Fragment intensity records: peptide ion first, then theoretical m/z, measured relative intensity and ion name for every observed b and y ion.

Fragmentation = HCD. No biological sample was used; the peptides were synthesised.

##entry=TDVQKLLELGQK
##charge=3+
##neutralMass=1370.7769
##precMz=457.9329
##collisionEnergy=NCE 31
m/z	intensidad	asignación
147.1128	320	y1
217.0819	999	b2
223.1421	40	y4²⁺
275.1714	110	y2
286.6556	10	b5²⁺
316.1503	120	b3
332.1928	689	y3
343.1976	20	b6²⁺
344.2054	20	y6²⁺
399.7396	20	b7²⁺
444.2089	130	b4
445.2769	849	y4
464.2609	30	b8²⁺
464.7949	340	y8²⁺
528.8242	190	y9²⁺
549.3137	20	b10²⁺
572.3038	90	b5
574.3195	829	y5
578.3585	559	y10²⁺
635.8719	609	y11²⁺
685.3879	260	b6
687.4036	779	y6
798.4720	50	b7
800.4876	719	y7
927.5146	50	b8
928.5826	549	y8
1040.5986	20	b9
1056.6411	50	y9

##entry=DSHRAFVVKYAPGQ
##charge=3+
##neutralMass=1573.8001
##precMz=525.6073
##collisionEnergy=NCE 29
m/z	intensidad	asignación
147.0764	999	y1
203.0663	70	b2
204.0979	350	y2
248.6168	100	b4²⁺
301.1506	969	y3
340.1252	30	b3
357.6695	639	b6²⁺
372.1878	130	y4
381.7109	20	y7²⁺
407.2037	629	b7²⁺
456.7379	170	b8²⁺
520.7855	140	b9²⁺
535.2511	20	y5
540.2979	20	y10²⁺
567.2634	130	b5
602.3171	280	b10²⁺
618.3484	100	y11²⁺
637.8356	989	b11²⁺
663.3461	260	y6
686.3621	170	b12²⁺
686.8779	310	y12²⁺
714.3318	350	b6
714.8727	619	b13²⁺
730.3939	10	y13²⁺
762.4145	340	y7
813.4002	360	b7
861.4828	80	y8
912.4686	440	b8
1040.5636	50	b9

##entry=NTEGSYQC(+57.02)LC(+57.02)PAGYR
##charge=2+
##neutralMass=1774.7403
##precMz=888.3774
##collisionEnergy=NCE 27
m/z	intensidad	asignación
175.1190	100	y1
216.0979	290	b2
338.1823	60	y2
345.1405	70	b3
395.2037	240	y3
402.1619	80	b4
466.2408	20	y4
489.1940	80	b5
563.2936	999	y5
644.2841	30	y10²⁺
652.2573	30	b6
716.3109	30	y12²⁺
723.3243	649	y6
780.3159	30	b7
780.8322	100	y13²⁺
831.3560	80	y14²⁺
836.4083	230	y7
940.3465	20	b8
996.4390	599	y8
1053.4305	30	b9
1124.4976	470	y9
1213.4612	70	b10
1287.5609	280	y10
1374.5929	120	y11
1431.6144	250	y12
1560.6570	70	y13

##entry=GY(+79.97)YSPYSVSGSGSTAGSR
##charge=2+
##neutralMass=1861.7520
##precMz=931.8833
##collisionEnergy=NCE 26
m/z	intensidad	asignación
301.0584	270	b2
464.1217	320	b3
551.1537	330	b4
578.2892	30	y6
635.3107	60	y7
656.8101	549	y14²⁺
700.3260	150	y15²⁺
722.3428	40	y8
779.3642	310	y9
781.8577	110	y16²⁺
811.2698	40	b6
866.3962	999	y10
898.3019	60	b7
903.3726	40	y17²⁺
965.4647	220	y11
997.3703	140	b8
1052.4967	470	y12
1215.5601	60	y13
1312.6128	819	y14
1399.6448	140	y15

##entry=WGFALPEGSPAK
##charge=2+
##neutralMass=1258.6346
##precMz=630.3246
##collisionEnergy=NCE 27
m/z	intensidad	asignación
147.1128	20	y1
244.1080	240	b2
315.2027	90	y3
343.1794	20	y7²⁺
391.1765	160	b3
399.7214	20	y8²⁺
402.2347	10	y4
459.2562	70	y5
462.2136	110	b4
508.7742	10	y10²⁺
575.2977	120	b5
588.2988	10	y6
685.3515	999	y7
798.4356	250	y8
869.4727	310	y9
1016.5411	170	y10
1073.5626	230	y11

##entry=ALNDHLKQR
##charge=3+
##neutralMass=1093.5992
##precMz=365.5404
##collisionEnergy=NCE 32
m/z	intensidad	asignación
175.1190	390	y1
185.1284	90	b2
303.1775	270	y2
341.2114	649	y5²⁺
398.7249	260	y6²⁺
431.2725	839	y3
455.7463	490	y7²⁺
512.2883	190	y8²⁺
544.3566	999	y4
681.4155	370	y5
796.4424	120	y6
910.4854	60	y7

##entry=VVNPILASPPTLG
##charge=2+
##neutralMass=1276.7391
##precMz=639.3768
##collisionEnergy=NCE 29
m/z	intensidad	asignación
189.1234	659	y2
199.1441	190	b2
313.1870	210	b3
387.2238	140	y4
410.2398	80	b4
484.2766	999	y5
523.3239	140	b5
571.3086	400	y6
636.4079	90	b6
707.4450	160	b7
794.4771	190	b8

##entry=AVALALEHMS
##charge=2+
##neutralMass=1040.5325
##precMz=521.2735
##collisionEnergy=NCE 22
m/z	intensidad	asignación
106.0499	30	y1
171.1128	629	b2
237.0903	40	y2
242.1499	559	b3
355.2340	240	b4
374.1493	120	y3
400.7022	40	y7²⁺
403.2320	70	b8²⁺
426.2711	200	b5
436.2207	210	y8²⁺
485.7549	30	y9²⁺
503.1919	180	y4
539.3552	70	b6
616.2759	360	y5
668.3978	30	b7
687.3130	739	y6
800.3971	350	y7
805.4567	100	b8
871.4342	999	y8
936.4971	30	b9
970.5026	20	y9

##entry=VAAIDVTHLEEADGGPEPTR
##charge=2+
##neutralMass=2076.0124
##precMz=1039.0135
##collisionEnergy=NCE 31
m/z	intensidad	asignación
171.1128	230	b2
175.1190	100	y1
242.1499	480	b3
355.2340	90	b4
373.2194	360	y3
470.2609	340	b5
502.2620	20	y4
569.3293	60	b6
599.3148	80	y5
656.3362	90	y6
670.3770	70	b7
704.3286	240	y13²⁺
713.3577	999	y7
754.8524	170	y14²⁺
804.3867	130	y15²⁺
807.4359	200	b8
828.3846	150	y8
852.9074	20	b17²⁺
861.9001	190	y16²⁺
899.4218	250	y9
918.4421	120	y17²⁺
920.5200	220	b9
953.9607	170	y18²⁺
989.4792	80	y19²⁺
1028.4644	330	y10
1049.5626	100	b10
1157.5070	629	y11
1178.6052	90	b11
1249.6423	50	b12
1270.5909	619	y12
1364.6692	180	b13
1407.6499	569	y13
1478.7122	30	b15
1508.6976	529	y14
1607.7660	90	y15
1704.8075	50	b17
1722.7930	220	y16

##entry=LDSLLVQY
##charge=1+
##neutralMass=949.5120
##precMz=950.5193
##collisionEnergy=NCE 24
m/z	intensidad	asignación
310.1397	140	y2
316.1503	40	b3
409.2082	200	y3
429.2344	230	b4
522.2922	100	y4
542.3184	509	b5
635.3763	30	y5
641.3868	999	b6
722.4083	40	y6
769.4454	500	b7

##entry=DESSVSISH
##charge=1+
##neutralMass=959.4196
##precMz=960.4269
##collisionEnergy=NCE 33
m/z	intensidad	asignación
156.0768	589	y1
243.1088	999	y2
245.0768	220	b2
332.1089	170	b3
356.1928	220	y3
419.1409	130	b4
443.2249	509	y4
518.2093	100	b5
542.2933	90	y5
605.2413	160	b6
629.3253	60	y6
716.3574	90	y7
718.3254	20	b7
805.3574	30	b8
845.4000	50	y8